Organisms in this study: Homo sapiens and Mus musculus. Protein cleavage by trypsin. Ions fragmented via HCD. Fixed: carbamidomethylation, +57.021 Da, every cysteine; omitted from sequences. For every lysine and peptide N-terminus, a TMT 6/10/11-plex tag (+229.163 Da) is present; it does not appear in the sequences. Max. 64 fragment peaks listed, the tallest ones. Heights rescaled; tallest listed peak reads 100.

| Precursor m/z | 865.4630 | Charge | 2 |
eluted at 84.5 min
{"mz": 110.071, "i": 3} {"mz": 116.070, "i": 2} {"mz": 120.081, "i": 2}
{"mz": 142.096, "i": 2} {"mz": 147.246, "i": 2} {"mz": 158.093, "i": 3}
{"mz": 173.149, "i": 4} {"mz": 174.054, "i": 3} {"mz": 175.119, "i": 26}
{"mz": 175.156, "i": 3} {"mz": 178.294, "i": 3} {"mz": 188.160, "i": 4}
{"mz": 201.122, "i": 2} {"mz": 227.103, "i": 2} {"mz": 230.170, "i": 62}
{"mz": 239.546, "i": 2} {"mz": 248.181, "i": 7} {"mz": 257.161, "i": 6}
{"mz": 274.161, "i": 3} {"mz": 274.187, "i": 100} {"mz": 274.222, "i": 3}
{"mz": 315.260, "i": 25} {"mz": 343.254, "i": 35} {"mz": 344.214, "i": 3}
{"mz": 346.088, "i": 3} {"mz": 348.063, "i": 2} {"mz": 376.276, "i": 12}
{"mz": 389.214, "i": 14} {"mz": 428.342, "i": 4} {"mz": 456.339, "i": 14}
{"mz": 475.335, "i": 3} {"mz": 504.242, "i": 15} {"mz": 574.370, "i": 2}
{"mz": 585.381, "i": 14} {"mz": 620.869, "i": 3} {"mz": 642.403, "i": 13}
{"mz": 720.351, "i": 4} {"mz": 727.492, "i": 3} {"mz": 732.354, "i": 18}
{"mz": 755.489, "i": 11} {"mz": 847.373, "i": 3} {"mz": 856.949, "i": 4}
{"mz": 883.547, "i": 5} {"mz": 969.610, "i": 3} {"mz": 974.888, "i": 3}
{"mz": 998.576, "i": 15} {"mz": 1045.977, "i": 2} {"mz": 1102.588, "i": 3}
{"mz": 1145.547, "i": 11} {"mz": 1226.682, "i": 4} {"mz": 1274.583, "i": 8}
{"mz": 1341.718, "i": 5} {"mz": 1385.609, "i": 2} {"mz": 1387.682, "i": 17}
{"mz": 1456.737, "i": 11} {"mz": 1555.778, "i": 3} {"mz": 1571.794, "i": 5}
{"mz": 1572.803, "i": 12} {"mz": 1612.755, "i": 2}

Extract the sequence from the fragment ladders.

Given a precursor m/z of 865.4630 and a charge of 2+, the neutral mass equals 1728.911 Da.

y ladder from the C-terminus, baseline water + proton = 19.018:
y1 175.119: +156.101 = R
y2 274.187: +99.068 = V
y3 389.214: +115.027 = D
y4 504.242: +115.028 = D
y6 732.354: +228.112 = maybe D + L/I, or E + V, or M + P; order not shown
y7 847.373: +115.019 = D
y? 1145.547: +298.174 = an open gap
y? 1274.583: +129.036 = E
y? 1387.682: +113.099 = L/I
Intact peptide (MH+) less the final y ion: 342.24 = L/I with the terminal +229.16

Starting from a proton (1.007), the b series reads from the N-terminus:
b1 343.254: +342.247 = L/I with the terminal +229.16
b2 456.339: +113.085 = L/I
b3 585.381: +129.042 = E
b4 642.403: +57.022 = G
b5 755.489: +113.086 = L/I
b6 883.547: +128.058 = Q
b7 998.576: +115.029 = D
b9 1226.682: +228.106 = maybe D + L/I, or E + V, or M + P; order not shown
b10 1341.718: +115.036 = D
b11 1456.737: +115.019 = D
Subtracting water and the last b ion from MH+: 255.17 = maybe R + V; order not shown

Together the steps give LLEGLQD[228.106 Da]DDVR, with each open stretch written as its mass. Each L may be isoleucine.

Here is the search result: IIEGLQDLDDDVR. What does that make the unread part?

The gap of 228.106 is LD, calculated 228.111.
The peptide's calculated mass is 1728.910 Da.

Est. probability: 99%
Peak labels: 158.093 (y1-NH3); 175.119 (y1); 230.170 (tag ion); 257.161 (y2-NH3); 274.187 (y2); 315.260 (a1); 343.254 (b1); 346.088 (DDD internal); 389.214 (y3); 428.342 (a2); 456.339 (b2); 504.242 (y4); 585.381 (b3); 642.403 (b4); 727.492 (a5); 732.354 (y6); 755.489 (b5); 847.373 (y7); 856.949 (precursor-NH3++); 883.547 (b6); 998.576 (b7); 1145.547 (y10); 1226.682 (b9); 1274.583 (y11); 1341.718 (b10); 1387.682 (y12); 1456.737 (b11)